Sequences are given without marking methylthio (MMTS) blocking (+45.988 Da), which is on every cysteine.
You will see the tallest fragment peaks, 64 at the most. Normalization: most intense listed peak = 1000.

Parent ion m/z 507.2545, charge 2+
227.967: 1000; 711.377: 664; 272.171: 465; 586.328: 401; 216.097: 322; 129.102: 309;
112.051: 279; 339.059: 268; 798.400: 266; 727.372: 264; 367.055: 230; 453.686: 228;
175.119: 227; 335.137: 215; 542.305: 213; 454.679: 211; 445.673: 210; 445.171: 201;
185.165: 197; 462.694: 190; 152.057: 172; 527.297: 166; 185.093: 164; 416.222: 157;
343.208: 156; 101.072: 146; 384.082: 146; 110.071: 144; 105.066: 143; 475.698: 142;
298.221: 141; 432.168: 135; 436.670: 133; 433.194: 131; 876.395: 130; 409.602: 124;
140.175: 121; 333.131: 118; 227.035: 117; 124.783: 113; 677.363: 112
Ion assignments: [(175.119, "y1 +R"), (343.208, "y3 +PA"), (527.297, "y5 +PS"), (711.377, "y7 +PS"), (798.400, "y8 +S"), (216.097, "b2 +SQ"), (101.072, "immonium Q")]
Possible sequences:
1. SQSPSPSPAR, probability 99%
Calculated mass: 1012.4938 Da
Share of listed intensity explained: 21%
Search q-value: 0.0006
Protein: CLK4-associating serine/arginine rich protein (CLASRP, Q8N2M8)
Protein positions: 529-538
Taxon: Homo sapiens
Residues the ladder does not order: S1-Q2, P4-S5, P6-S7, P8-A9

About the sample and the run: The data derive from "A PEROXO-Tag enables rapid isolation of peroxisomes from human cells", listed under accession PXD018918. This sample is of Homo sapiens origin. The sample: strain: HEK293T; material: whole-cell lysate; extract: none (whole-cell digest); pool: Control-PEROXO and HA-PEROXO cells combined, high pH fractionated. Proteolysis: trypsin. Acquisition was done on Q Exactive HF-X.